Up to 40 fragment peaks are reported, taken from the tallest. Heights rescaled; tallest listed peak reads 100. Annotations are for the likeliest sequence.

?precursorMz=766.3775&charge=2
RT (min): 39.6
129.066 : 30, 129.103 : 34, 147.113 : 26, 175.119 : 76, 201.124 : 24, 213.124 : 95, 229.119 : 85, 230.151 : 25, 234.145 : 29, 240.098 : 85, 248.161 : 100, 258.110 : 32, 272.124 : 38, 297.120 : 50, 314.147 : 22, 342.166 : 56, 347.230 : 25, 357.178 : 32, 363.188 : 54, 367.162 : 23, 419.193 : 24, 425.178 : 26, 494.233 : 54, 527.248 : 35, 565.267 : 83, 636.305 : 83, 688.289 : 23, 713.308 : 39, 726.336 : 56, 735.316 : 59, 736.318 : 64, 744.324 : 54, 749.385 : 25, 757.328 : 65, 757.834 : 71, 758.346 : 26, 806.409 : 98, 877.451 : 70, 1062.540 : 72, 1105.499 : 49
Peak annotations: 147.113 = y1+, 248.161 = y2+, 363.188 = y3+, 494.233 = y4+, 565.267 = y5+, 636.305 = y6+, 749.385 = y7+, 806.409 = y8+, 877.451 = y9+, 1062.540 = y11+, 213.124 = b2+, 342.166 = b3+, 527.248 = b5+, 726.336 = b7+, 129.103 = y1-H2O+, 230.151 = y2-H2O+, 129.066 = int AG, 201.124 = int VE-CO, 229.119 = int VE, 240.098 = int EQ-H2O, 258.110 = int EQ, 314.147 = int QGQ, 357.178 = int VEQ
Call: [+42.0106]-AVEQGQAGLAAMDTK - secure, 99%
PTMs: acetylation on the N-terminus
Chemical formula: C63H106N18O24S
Share of listed intensity explained: 63%
Bond coverage: 13 of 14
Protein match: Proline dehydrogenase 1, mitochondrial (PRODH, O43272)
Taxon: Homo sapiens

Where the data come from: Sample species: Homo sapiens. Spectra were acquired by HCD fragmentation.